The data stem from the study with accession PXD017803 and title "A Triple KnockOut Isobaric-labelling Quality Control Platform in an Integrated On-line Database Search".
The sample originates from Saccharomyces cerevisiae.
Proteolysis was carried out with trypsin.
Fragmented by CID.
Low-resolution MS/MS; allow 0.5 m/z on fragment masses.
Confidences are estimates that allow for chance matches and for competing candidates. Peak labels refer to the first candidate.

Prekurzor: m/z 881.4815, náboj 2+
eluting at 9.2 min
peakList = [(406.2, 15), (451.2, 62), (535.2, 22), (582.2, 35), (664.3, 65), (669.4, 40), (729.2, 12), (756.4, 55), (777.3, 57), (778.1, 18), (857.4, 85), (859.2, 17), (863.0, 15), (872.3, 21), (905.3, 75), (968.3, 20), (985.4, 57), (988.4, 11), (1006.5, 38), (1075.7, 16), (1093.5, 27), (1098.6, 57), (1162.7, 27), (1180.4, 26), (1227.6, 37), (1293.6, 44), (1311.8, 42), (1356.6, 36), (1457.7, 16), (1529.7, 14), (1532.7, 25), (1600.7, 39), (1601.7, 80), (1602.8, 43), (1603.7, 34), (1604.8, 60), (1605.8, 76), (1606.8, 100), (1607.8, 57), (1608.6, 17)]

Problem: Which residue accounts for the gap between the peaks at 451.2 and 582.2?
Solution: Gap 131.0: methionine (M), residue mass 131.0.

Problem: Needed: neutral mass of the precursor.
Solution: Neutral mass: 1760.948 Da; formula: (m/z − 1.00728) × 2.

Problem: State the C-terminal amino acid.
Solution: Lysine, K.

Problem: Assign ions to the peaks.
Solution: 451.2: y1 +K[iTRAQ8plex], 582.2: y2 +M, 669.4: y3 +S, 756.4: y4 +S, 857.4: y5 +T, 985.4: y6 +Q, 1098.6: y7 +L, 1227.6: y8 +E, 1356.6: y9 +E, 406.2: b1 +[iTRAQ8plex]-T, 535.2: b2 +E, 664.3: b3 +E, 777.3: b4 +L, 905.3: b5 +Q, 1006.5: b6 +T, 1093.5: b7 +S, 1180.4: b8 +S, 988.4: b6-H2O, 1162.7: b8-H2O, 1293.6: b9-H2O, 872.3: precursor-H2O^2+, 778.1: b4 isotope

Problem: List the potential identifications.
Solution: [iTRAQ8plex]-TEELQTSSMK[iTRAQ8plex], 99%

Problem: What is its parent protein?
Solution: Import motor subunit, mitochondrial (SSC1, P0CS90), residues 617 to 626.

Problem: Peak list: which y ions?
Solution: y1, y2, y3, y4, y5, y6, y7, y8 and y9.